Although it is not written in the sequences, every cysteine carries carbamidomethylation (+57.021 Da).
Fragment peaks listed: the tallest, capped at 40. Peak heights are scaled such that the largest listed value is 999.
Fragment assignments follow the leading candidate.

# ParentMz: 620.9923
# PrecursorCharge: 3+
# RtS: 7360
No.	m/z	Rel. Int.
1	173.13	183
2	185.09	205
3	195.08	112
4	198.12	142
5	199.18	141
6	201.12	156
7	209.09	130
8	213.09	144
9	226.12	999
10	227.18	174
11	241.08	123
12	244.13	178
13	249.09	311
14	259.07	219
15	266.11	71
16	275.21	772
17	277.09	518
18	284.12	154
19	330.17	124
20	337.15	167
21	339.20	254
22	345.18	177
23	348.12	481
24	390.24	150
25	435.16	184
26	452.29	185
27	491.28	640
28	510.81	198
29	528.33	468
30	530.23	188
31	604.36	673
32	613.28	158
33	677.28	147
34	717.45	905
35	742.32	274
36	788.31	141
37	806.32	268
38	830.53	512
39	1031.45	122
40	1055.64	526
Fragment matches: [(275.21, "y2 +KK"), (390.24, "y3 +D"), (491.28, "y4 +T"), (604.36, "y5 +I"), (717.45, "y6 +L"), (830.53, "y7 +I"), (1055.64, "y9 +PQ"), (528.33, "y9++"), (277.09, "b2 +M(+15.99)E"), (348.12, "b3 +A"), (435.16, "b4 +S"), (677.28, "b6 +LE"), (806.32, "b7 +E"), (1031.45, "b9 +PQ"), (213.09, "b2-CH4SO"), (259.07, "b2-H2O"), (284.12, "b3-CH4SO"), (530.23, "b5-H2O"), (613.28, "b6-CH4SO"), (788.31, "b7-H2O"), (249.09, "a2"), (173.13, "SL-CO internal"), (198.12, "PQ-CO internal"), (199.18, "IL-CO internal"), (201.12, "SL internal"), (226.12, "PQ internal"), (227.18, "IL internal"), (244.13, "DK internal"), (330.17, "SLE internal"), (339.20, "PQI internal"), (345.18, "TDK internal"), (452.29, "PQIL internal")]
Shortlist:
#1 M(+15.99)EASLEEPQILITDKK, very high, 99%
Modifications: oxidation on M1
Chemical formula: C80H137N19O29S
Mass error: +0.0 ppm
Explained intensity: 89%
Cleavages seen: 11 of 15
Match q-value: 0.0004
Neutral mass: 1859.955 Da

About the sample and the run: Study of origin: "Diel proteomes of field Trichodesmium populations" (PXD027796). Field populations of the nitrogen-fixing cyanobacterium Trichodesmium were sampled over a diel cycle in the subtropical Atlantic to follow day-night oscillations of the proteome. Colonies were collected in biological triplicate at several time points, and the study asks how photosynthesis and nitrogen fixation can occur together during the day. Conditions of this sample: organism: Trichodesmium; material: colonies of mixed morphology; setting: open ocean surface, subtropical Atlantic; extract: SDS protein extract, tryptic digest. Digest: trypsin. Tandem mass spectra were obtained on Q Exactive HF.